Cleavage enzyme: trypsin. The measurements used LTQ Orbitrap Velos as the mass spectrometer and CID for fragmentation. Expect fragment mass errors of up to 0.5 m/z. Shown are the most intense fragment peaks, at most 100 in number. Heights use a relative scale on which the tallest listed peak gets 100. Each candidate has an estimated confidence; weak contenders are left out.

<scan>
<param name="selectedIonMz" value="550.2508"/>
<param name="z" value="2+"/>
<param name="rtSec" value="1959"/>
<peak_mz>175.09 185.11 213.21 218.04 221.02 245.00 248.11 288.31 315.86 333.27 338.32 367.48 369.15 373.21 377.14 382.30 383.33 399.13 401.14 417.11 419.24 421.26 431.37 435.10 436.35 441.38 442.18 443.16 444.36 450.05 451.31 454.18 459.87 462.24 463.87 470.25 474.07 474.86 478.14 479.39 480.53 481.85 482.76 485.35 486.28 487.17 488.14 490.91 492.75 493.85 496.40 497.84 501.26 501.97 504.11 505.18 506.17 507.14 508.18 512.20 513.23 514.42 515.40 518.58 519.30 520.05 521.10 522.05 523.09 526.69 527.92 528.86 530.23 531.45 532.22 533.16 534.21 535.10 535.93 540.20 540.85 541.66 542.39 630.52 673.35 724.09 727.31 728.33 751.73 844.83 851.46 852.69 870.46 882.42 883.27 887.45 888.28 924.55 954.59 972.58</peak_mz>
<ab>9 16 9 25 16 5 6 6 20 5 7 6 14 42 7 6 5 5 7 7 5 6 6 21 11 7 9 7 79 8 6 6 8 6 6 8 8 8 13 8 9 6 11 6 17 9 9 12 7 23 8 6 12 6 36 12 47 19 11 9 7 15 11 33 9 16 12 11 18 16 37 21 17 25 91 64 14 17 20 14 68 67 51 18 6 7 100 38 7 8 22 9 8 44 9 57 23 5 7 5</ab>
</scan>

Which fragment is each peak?
y2 +AK 218.04 | y3 +D 333.27 | y5²⁺ +HC(cam) 315.86 | y6 +P 727.31 | y7 +C(cam) 887.45 | y7²⁺ 444.36 | y8²⁺ +V 493.85 | b2 +IV 213.21 | b3 +C(cam) 373.21 | b4 +P 470.25 | b7 +HC(cam)D 882.42 | a2 185.11 | y6 13C 728.33 | b7 13C 883.27 | y7 13C 888.28

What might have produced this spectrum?
IVC(cam)PHC(cam)DAK (99%)

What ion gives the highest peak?
The ion at m/z 727.31 is y6, corresponding to the last 6 residues (PHCDAK), charge 1+.

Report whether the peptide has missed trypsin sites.
Missed cleavages: none.